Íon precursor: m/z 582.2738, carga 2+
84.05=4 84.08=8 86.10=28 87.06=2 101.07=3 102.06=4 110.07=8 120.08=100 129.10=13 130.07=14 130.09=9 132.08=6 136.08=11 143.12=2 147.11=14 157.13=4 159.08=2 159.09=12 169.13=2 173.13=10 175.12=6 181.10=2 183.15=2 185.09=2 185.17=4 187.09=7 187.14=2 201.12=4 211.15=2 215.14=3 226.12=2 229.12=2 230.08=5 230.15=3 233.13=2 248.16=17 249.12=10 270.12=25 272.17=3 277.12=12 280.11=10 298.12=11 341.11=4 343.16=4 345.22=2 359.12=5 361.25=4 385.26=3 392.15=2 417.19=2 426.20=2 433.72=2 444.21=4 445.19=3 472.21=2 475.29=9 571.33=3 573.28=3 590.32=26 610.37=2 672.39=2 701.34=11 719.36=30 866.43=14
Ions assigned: 120.08 (imm(F)), 719.36 (y6), 86.10 (imm(L/I)), 590.32 (y5), 270.12 (a2), 248.16 (y2), 147.11 (y1), 866.43 (y7), 129.10 (y1-H2O), 159.09 (imm(W)), 277.12 (internal FE), 298.12 (b2), 701.34 (y6-H2O), 249.12 (internal FE-CO), 280.11 (b2-H2O), 475.29 (y4), 130.09 (y1-NH3), 84.08 (imm(K-NH3)), 230.08 (internal DN), 359.12 (internal EDN), 102.06 (imm(E)), 84.05 (a1), 361.25 (y3), 341.11 (internal EDN-H2O), 343.16 (internal DNL), 444.21 (internal DNLT), 445.19 (b3), 230.15 (y2-H2O), 215.14 (internal LT), 573.28 (y5-NH3), 101.07 (imm(Q)), 417.19 (a3), 392.15 (internal FED), 433.72 (y7^2), 187.14 (internal LT-CO), 472.21 (internal EDNL), 87.06 (imm(N))
Proposed peptide: [Gln->pyro-Glu]-QWFEDNLTK
Probability correct: 0.99
Modifications: cyclisation to pyroglutamate on the N-terminus
Molecular formula: C54H74N12O17
Intensity explained: 79%
Bond coverage: 7 of 8
From protein: Activator of Hsp90 ATPase AHSA1-like N-terminal domain-containing protein (SMACR_00671, A0A8S8ZWQ8)
Residues: 22-30
Protein's organism: Sordaria macrospora
Measured neutral mass: 1162.533 Da
Stretches of unproven order: Q1-W2

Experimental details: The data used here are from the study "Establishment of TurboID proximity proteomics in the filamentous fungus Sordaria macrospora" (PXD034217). The sample analysed here came from Sordaria macrospora. Sample conditions: material: mycelium; medium: Sordaria Westergaard's medium with 50 nM biotin and 40 mg/L arginine; time: 4 days growth; treatment: biotin boost 10 µM, 30 min; extract: biotin affinity purification (Strep-Tactin). Digestion was done with trypsin. For these measurements the instrument was Q Exactive HF. Fragments with a clear isotope pattern were recalculated as singly charged ions.